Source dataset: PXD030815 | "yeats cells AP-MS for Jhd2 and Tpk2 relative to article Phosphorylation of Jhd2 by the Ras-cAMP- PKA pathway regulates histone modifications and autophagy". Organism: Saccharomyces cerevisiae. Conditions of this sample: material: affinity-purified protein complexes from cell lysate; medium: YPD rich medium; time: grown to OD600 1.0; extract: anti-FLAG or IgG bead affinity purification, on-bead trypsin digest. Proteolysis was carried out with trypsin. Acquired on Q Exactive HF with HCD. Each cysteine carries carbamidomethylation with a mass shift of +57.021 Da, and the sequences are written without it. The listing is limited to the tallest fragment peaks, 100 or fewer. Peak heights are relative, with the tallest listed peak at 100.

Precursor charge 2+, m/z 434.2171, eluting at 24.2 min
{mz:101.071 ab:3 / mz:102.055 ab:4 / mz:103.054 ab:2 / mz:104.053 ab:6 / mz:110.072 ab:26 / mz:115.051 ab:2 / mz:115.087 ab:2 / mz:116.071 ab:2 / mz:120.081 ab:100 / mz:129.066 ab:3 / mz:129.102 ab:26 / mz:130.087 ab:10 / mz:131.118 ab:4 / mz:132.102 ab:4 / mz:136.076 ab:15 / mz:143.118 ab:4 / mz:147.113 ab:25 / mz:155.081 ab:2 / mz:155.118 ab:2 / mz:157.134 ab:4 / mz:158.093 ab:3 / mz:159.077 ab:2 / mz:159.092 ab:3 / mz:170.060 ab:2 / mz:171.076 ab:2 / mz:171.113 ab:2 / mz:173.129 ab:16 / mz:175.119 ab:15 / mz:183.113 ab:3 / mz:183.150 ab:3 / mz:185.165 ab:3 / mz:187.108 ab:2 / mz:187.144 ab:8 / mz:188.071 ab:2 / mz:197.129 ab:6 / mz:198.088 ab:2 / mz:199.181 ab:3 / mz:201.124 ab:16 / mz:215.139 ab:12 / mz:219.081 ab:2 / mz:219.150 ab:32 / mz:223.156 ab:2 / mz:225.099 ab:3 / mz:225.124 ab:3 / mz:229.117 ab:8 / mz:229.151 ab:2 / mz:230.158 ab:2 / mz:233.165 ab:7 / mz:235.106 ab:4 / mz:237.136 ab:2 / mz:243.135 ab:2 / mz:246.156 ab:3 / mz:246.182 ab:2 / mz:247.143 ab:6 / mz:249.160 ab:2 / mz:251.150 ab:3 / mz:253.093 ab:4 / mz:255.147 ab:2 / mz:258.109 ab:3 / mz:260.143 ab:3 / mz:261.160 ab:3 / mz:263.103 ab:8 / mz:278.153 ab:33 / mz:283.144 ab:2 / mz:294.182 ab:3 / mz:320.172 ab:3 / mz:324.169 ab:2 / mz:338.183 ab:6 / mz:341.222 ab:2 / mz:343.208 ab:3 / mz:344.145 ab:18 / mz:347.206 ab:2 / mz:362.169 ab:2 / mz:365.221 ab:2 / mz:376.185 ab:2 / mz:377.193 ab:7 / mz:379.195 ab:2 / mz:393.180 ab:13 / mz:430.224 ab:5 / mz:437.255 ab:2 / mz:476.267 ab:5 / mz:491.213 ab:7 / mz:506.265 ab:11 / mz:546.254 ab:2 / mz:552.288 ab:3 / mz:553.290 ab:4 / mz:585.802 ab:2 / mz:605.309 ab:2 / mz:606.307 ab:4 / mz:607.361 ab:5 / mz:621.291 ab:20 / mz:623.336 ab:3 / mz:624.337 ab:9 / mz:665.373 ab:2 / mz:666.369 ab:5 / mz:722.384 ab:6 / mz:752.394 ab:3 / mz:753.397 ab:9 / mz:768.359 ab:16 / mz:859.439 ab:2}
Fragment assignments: y1 at 147.11 | y2 at 278.15 | y3 at 393.18 | y4 at 506.27 | y5 at 621.29 | y6 at 768.36 | b2 at 247.14 | b3 at 362.17 | y1-H2O at 129.10 | y1-NH3 at 130.09 | y2-H2O at 260.14 | a2 at 219.15 | internal-DI-CO at 201.12 | internal-DI at 229.12 | internal-FD-CO at 235.11 | internal-FD at 263.10 | internal-DID at 344.15 | internal-FDI at 376.19 | internal-FDID at 491.21 | Imm-M at 104.05 | Imm-F at 120.08
Shortlist:
1. VFDIDMK (99%)
Formula: C39H62N8O12S
Share of listed intensity explained: 54%
Bond coverage: 6 of 6
From protein: Translation machinery-associated protein 22 (TMA22, P47089)
Organism: Saccharomyces cerevisiae
Observed mass: 866.420 Da
Specificity: one end was not made by the enzyme